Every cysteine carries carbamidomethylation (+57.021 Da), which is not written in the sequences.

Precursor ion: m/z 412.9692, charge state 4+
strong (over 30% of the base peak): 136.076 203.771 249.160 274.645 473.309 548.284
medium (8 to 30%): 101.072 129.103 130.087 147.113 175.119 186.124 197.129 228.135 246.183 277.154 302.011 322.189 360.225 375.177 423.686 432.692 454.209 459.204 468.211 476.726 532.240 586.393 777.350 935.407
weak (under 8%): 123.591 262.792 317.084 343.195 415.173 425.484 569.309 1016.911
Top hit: NW[Dioxidation]HHGLSAQILNVK (fair, 80%)
Measured neutral mass: 1647.848 Da
Fragment assignments: y(1) +K 147.113, y(2) +V 246.183, y(3) +N 360.225, y(4) +L 473.309, y(5) +I 586.393, b(6) 777.350, b(7)^2+ +S 432.692, b(8) +A 935.407, b(8)^2+ 468.211, b(9)^2+ +Q 532.240, y(1)-H2O 129.103, y(1)-NH3 130.087, y(3)-NH3 343.195, b(7)-H2O^2+ 423.686, b(8)-H2O^2+ 459.204, immonium Q 101.072

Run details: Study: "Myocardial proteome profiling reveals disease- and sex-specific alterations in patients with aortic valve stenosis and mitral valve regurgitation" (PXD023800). The sample was prepared from Homo sapiens. Experimental condition: run type: pooled QC; method: Q Exactive HF-X, label-free data-dependent acquisition, unfractionated. The proteins underwent trypsin digestion. Fragmentation: HCD.